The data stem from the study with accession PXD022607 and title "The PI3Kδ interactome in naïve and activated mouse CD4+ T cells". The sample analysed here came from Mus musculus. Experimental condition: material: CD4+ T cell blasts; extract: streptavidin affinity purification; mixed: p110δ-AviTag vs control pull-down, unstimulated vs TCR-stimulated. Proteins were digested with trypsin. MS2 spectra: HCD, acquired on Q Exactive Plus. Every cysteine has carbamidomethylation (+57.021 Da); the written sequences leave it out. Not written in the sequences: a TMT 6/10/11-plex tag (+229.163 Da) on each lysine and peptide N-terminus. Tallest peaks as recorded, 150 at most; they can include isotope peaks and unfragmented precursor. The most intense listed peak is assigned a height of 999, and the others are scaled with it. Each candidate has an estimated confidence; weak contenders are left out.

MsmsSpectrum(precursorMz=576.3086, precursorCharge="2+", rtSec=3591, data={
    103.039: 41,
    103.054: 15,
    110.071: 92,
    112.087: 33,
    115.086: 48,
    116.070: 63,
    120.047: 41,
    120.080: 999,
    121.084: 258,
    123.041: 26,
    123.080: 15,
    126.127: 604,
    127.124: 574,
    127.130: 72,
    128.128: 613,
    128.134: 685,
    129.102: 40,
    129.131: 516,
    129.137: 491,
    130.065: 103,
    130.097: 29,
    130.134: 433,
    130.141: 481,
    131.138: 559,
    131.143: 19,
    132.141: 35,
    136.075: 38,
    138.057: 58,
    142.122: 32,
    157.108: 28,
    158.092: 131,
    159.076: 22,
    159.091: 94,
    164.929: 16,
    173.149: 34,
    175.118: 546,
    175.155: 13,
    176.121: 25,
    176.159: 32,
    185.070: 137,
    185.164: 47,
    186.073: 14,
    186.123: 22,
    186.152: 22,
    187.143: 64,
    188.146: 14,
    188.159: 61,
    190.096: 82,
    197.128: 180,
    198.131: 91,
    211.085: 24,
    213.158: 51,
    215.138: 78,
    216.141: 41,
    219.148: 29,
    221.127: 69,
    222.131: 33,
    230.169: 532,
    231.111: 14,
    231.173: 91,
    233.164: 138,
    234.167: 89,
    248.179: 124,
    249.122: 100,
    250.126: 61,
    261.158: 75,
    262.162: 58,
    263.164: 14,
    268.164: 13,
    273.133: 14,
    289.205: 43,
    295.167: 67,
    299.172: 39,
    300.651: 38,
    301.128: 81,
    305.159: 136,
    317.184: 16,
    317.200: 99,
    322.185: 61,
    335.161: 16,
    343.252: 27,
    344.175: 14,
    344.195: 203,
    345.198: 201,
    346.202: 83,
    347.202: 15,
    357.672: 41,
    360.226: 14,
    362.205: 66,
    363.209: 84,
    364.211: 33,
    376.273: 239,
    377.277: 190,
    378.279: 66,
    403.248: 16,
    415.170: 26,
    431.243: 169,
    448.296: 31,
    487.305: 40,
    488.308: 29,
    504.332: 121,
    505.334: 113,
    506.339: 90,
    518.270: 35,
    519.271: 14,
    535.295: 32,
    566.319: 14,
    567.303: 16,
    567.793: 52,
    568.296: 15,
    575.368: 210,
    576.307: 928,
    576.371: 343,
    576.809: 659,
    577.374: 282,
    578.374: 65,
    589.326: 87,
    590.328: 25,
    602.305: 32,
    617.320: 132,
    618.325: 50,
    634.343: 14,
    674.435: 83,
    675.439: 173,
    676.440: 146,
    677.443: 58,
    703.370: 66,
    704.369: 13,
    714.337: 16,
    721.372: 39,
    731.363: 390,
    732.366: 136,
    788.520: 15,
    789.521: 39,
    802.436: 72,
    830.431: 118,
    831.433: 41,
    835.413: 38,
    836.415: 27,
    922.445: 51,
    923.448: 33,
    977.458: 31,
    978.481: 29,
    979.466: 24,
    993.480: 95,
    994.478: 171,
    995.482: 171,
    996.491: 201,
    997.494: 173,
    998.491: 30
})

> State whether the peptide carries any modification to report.
Modifications to report: none.

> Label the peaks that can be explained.
175.118 is y1 +R; 322.185 is y2 +F; 535.295 is y4 +NV; 721.372 is y5 +W; 835.413 is y6 +N; 317.200 is b1 +S; 431.243 is b2 +N; 617.320 is b3 +W; 731.363 is b4 +N; 830.431 is b5 +V; 157.108 is y1-H2O; 158.092 is y1-NH3; 305.159 is y2-NH3; 518.270 is y4-NH3; 714.337 is b4-NH3; 289.205 is a1; 403.248 is a2; 589.326 is a3; 703.370 is a4; 802.436 is a5; 567.303 is prec-H2O++; 567.793 is prec-NH3++; 576.307 is prec++; 415.170 is internal NWN; 112.087 is immonium R-NH3; 120.080 is immonium F; 159.091 is immonium W; 230.169 is tag ion; 126.127 is reporter; 127.124 is reporter; 127.130 is reporter; 128.128 is reporter; 128.134 is reporter; 129.131 is reporter; 129.137 is reporter; 130.134 is reporter; 130.141 is reporter; 131.138 is reporter; 131.143 is reporter; 121.084 is immonium F iso1; 132.141 is reporter iso1; 176.121 is y1 iso1; 231.173 is tag ion iso1; 519.271 is y4-NH3 iso1; 568.296 is prec-NH3++ iso1; 576.809 is prec++ iso1; 590.328 is a3 iso1; 618.325 is b3 iso1; 704.369 is a4 iso1; 732.366 is b4 iso1; 831.433 is b5 iso1; 836.415 is y6 iso1

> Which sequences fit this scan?
SNWNVFR (0.99)

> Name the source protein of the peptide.
Lysine-specific demethylase 3A (Kdm3a, Q6PCM1), residues 961 to 967.

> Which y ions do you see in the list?
y1, y2, y4, y5 and y6.

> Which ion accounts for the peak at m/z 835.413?
m/z 835.413 corresponds to y6, i.e. the last 6 residues (NWNVFR), charge 1+.

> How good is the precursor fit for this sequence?
The error is -5.2 ppm relative to the theoretical m/z of 576.3116.